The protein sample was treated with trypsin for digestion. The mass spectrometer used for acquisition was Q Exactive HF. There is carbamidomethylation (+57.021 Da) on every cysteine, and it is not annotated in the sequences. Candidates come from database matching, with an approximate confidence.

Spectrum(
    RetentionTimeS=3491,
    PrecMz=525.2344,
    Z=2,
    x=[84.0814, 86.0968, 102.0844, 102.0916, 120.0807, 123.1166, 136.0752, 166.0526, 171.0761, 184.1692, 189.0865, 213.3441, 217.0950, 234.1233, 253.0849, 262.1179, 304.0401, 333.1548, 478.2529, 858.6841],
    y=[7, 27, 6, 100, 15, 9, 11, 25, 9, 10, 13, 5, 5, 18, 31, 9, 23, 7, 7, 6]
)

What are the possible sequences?
NFATSLYSM[Oxidation] (confidence 0.99)

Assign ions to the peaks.
y1: 166.05
y2: 253.08
b2: 262.12
b3: 333.15
y2-CH4SO: 189.09
a2: 234.12
Imm-L/I: 86.10
Imm-F: 120.08
Imm-Y: 136.08

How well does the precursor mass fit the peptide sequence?
Calc. m/z 525.2341, error +0.7 ppm.